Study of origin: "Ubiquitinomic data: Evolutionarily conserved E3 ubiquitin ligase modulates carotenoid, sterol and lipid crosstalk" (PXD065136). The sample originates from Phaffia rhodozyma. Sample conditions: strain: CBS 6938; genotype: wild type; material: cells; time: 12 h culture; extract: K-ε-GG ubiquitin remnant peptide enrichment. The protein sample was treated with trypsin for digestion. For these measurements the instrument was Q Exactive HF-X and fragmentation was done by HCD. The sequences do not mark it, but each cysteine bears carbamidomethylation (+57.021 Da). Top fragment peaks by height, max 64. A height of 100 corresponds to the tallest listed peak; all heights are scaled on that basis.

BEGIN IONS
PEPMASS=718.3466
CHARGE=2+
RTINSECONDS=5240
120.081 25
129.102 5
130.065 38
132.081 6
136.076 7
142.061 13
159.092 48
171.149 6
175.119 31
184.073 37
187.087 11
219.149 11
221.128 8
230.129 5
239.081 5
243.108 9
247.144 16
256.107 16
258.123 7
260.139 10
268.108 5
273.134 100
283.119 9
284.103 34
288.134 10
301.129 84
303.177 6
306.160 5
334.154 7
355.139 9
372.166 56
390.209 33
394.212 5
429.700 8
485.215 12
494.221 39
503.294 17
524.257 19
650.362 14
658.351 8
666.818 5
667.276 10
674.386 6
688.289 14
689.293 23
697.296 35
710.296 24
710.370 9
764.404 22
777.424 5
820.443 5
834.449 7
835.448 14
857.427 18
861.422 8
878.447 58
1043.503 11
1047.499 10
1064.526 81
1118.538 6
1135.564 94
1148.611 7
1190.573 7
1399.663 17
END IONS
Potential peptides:
- NWAWNNFLSQR (0.99)
Precursor mass error: -0.4 ppm
Bonds covered: 9 of 10
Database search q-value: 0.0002
Protein: RNA helicase (A0A0F7SK63)
Species: Phaffia rhodozyma
Observed mass: 1434.679 Da
Order taken from the database: N1-W2
Annotated peaks: 175.119 -> y1 | 303.177 -> y2 | 390.209 -> y3 | 503.294 -> y4 | 650.362 -> y5 | 764.404 -> y6 | 878.447 -> y7 | 1064.526 -> y8 | 1135.564 -> y9 | 301.129 -> b2 | 372.166 -> b3 | 861.422 -> y7-17 | 1047.499 -> y8-17 | 524.257 -> y8-17^2 | 1118.538 -> y9-17 | 283.119 -> b2-18 | 284.103 -> b2-17 | 355.139 -> b3-17 | 273.134 -> a2 | 230.129 -> int. WA-28 | 258.123 -> int. WA | 120.081 -> imm(F) | 159.092 -> imm(W)